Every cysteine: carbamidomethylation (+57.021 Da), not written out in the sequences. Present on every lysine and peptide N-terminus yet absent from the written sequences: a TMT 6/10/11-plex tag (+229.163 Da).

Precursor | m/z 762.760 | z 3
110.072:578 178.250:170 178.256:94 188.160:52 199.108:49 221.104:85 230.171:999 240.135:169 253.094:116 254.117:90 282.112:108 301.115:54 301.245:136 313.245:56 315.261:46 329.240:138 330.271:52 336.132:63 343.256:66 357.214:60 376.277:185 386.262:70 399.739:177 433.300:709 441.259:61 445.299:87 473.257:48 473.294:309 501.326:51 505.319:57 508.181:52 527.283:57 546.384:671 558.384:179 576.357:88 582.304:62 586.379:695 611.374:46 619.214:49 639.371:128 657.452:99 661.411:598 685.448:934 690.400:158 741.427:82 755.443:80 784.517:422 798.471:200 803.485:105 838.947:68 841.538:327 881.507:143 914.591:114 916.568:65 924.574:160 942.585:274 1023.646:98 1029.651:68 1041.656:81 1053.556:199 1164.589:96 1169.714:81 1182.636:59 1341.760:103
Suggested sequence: VGSIVVGTVQGDM(ox)HDIGK [near certain]
Modifications: oxidation on M13
Monoisotopic mass: 2285.2455 Da
Explained intensity: 79%
Backbone bonds with an ion: 16 of 17
Protein match: Cobalamin-binding protein (DSY2721, Q24TY2)
Species: Desulfitobacterium hafniense
Annotated peaks: 376.277 = y1+, 433.300 = y2+, 546.384 = y3+, 661.411 = y4+, 798.471 = y5+, 399.739 = y5++, 473.257 = y6++, 329.240 = b1+, 386.262 = b2+, 473.294 = b3+, 586.379 = b4+, 685.448 = b5+, 784.517 = b6+, 841.538 = b7+, 942.585 = b8+, 1041.656 = b9+, 1169.714 = b10+, 1341.760 = b12+, 881.507 = y6-CH4SO+, 441.259 = y6-CH4SO++, 1053.556 = y8-CH4SO+, 924.574 = b8-H2O+, 1023.646 = b9-H2O+, 301.245 = a1+, 445.299 = a3+, 558.384 = a4+, 657.452 = a5+, 914.591 = a8+, 741.427 = precursor-CH4SO+++, 253.094 = int(HD), 301.115 = int(QGD), 357.214 = int(GSIV), 110.072 = imm(H), 230.171 = tag ion

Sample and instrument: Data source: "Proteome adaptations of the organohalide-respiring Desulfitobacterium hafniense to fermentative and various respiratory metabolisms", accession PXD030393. Organism(s): Desulfitobacterium hafniense DCB-2. Cell pellets sonicated, SDS-solubilised, FASP digestion with Lys-C/trypsin, TMT10plex labelling, pooled, OFF-Gel fractionation into 12 fractions; nano RP C18 LC on Orbitrap Fusion Lumos, top-speed DDA with HCD. Experimental condition: strain: DCB-2; material: cells; extract: OFF-Gel peptide fraction; fraction: 05. Peptides were produced with trypsin as the protease. For these measurements the instrument was Orbitrap Fusion Lumos and fragmentation was done by HCD.